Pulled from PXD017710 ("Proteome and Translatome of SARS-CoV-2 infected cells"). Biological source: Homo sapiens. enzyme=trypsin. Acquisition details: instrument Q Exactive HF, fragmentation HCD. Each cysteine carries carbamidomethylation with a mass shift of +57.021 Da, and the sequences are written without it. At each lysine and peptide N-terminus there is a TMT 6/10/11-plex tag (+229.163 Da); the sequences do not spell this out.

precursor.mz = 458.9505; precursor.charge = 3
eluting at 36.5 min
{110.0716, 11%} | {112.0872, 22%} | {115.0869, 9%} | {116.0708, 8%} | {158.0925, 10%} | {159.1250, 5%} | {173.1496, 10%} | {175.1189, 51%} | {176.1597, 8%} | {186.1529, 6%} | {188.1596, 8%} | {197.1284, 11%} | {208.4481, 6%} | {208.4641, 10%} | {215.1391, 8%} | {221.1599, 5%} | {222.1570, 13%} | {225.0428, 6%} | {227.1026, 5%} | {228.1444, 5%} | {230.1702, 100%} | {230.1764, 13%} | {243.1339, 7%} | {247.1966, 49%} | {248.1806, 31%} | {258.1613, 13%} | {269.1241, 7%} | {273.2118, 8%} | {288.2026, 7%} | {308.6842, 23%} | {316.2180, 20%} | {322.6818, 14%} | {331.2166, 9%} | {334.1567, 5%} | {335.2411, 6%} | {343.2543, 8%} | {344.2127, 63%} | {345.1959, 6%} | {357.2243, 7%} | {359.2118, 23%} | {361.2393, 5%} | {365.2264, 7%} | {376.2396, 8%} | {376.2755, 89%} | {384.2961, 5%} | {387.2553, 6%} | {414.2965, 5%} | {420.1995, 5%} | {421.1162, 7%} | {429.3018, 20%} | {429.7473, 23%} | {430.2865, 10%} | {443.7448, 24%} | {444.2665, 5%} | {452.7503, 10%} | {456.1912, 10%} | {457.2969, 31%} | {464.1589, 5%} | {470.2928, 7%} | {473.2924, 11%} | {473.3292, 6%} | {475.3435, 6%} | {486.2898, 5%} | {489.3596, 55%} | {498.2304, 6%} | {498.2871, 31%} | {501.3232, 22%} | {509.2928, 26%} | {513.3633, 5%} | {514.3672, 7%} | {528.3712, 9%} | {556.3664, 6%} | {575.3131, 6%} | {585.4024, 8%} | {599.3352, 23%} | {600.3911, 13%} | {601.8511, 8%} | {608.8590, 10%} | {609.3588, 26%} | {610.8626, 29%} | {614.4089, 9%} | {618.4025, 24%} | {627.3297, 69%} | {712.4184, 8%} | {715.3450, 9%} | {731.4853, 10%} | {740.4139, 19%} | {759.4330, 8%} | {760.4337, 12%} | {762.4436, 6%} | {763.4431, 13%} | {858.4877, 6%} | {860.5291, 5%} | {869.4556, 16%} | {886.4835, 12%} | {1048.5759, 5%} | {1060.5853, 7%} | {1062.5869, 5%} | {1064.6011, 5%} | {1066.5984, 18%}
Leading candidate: ERELEIK (prob. 80%); or ERELELK (prob. 20%)
These differ only by I and L, which have the same mass.
Observed mass: 1373.830 Da
Interpreted peaks (first sequence): 112.0872 [Imm-R-NH3], 230.1702 [intact tag], 258.1613 [b2^2], 322.6818 [b3^2], 331.2166 [a1], 359.2118 [b1], 376.2755 [y1], 443.7448 [b5^2], 489.3596 [y2], 498.2871 [b2-NH3], 600.3911 [y3-H2O], 618.4025 [y3], 627.3297 [b3-NH3], 731.4853 [y4], 740.4139 [b4-NH3], 858.4877 [a5], 860.5291 [y5], 869.4556 [b5-NH3], 886.4835 [b5]